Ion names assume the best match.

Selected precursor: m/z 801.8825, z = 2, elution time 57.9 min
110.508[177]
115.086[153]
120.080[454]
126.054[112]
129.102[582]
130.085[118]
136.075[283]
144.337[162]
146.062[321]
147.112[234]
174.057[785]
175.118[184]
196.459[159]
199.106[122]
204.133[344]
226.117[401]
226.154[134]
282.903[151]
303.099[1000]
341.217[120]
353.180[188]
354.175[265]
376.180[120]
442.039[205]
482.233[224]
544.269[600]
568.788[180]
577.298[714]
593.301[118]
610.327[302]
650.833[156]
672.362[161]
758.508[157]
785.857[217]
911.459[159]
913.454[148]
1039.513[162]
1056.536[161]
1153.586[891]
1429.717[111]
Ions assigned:
147.112: y1
204.133: y2
376.180: y4
544.269: y6
672.362: y7
1056.536: y10
1153.586: y11
577.298: y11^2+
650.833: y12^2+
174.057: b1
303.099: b2
129.102: y1-H2O
130.085: y1-NH3
911.459: y9-NH3
1039.513: y10-NH3
568.788: y11-NH3^2+
146.062: a1
226.117: PQ internal
226.154: KP internal
354.175: PQQ internal
482.233: PQQQ internal
610.327: PQQQK internal
120.080: Imm-F
Sequences that fit:
- (ac)-MEFPQQQKPAGDGK [confident]
Monoisotopic mass: 1601.7508 Da; Precursor mass error: -0.2 ppm; Intensity explained: 75%; Bonds covered: 9 of 13; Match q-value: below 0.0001; Protein: PDS5 cohesin associated factor A (PDS5A, A0A671TFZ7); Taxon: Sparus aurata; Precursor neutral mass: 1601.750 Da

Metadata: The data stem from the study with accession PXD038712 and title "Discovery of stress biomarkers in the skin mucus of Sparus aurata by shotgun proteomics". Source organism: Sparus aurata. Sample conditions: material: skin mucus; treatment: hypoxia. Cleavage enzyme: trypsin. Source instrument: Q Exactive.